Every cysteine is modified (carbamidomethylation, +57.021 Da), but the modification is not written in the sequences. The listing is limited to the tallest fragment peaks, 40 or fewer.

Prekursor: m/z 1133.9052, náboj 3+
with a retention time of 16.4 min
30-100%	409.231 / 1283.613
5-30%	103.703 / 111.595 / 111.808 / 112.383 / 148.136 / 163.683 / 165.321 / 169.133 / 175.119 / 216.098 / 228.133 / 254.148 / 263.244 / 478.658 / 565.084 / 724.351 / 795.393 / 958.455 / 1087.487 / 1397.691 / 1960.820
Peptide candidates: {"LNAELSQLQFSEPVGIIYNPVEYAWEPHR": "90%"}
Molecular formula: C157H231N39O46
Calculated mass: 3398.6935 Da
Intensity explained: 60%
Bonds covered: 8 of 28
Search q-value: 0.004
Precursor neutral mass: 3398.694 Da
Order not shown by the fragments: L1-N2, A3-N19, P20-V21, W25-E26, P27-H28
Explained peaks: y1+ 175.119; internal SQ 216.098; b2+ 228.133; internal PVG 254.148; y3+ 409.231; y5+ 724.351; y6+ 795.393; y7+ 958.455; y8+ 1087.487; y10+ 1283.613

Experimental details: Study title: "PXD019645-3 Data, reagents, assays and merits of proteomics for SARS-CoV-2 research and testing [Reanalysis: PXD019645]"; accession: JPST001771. Recorded for this sample: material: cells. Proteins were cut into peptides with trypsin. Source instrument: Orbitrap Fusion Lumos.